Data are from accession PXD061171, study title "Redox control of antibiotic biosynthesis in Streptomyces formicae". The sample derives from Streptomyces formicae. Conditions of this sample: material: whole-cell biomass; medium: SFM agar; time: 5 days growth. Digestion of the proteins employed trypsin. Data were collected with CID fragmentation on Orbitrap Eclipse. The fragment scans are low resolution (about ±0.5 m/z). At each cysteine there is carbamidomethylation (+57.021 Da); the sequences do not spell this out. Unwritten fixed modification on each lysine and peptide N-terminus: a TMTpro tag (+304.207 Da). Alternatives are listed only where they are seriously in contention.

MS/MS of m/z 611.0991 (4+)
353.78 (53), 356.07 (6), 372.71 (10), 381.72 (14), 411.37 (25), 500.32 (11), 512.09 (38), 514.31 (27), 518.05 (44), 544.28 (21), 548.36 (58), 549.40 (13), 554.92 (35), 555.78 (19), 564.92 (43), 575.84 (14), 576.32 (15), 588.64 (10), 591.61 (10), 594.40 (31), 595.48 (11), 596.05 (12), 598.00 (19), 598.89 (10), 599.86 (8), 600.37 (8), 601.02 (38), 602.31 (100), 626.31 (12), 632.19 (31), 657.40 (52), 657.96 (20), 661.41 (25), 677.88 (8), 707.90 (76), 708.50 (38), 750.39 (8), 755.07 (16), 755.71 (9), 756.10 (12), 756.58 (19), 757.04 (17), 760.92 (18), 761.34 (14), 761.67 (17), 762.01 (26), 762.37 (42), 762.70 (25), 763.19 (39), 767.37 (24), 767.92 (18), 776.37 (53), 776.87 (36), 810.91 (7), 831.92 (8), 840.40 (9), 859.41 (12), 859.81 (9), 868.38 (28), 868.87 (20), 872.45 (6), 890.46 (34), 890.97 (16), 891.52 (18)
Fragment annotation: y3²⁺ = 353.78, b6²⁺ = 514.31, y10³⁺ = 518.05, b2 = 548.36, b2 iso1 = 549.40, b7²⁺ = 564.92, y12³⁺ = 594.40, y7²⁺ = 601.02, y13³⁺ = 632.19, y8²⁺ = 657.40, b3 = 661.41, b9²⁺ = 677.88, y9²⁺ = 707.90, b4 = 762.37, y10²⁺ = 776.37, b11²⁺ = 810.91, y11²⁺ = 840.40, b12²⁺ = 868.38, b5-H2O = 872.45, b5 = 890.46, y12²⁺ = 890.97
Shortlist:
#1 NEITQHTLLHEDVKR (confidence 99%)
Formula: C94[13C]14H179N27[15N]4O32; Calculated monoisotopic mass: 2440.3684 Da; Precursor mass error: -0.4 ppm; Bond coverage: 10 of 14; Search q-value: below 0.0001; Species: Streptomyces formicae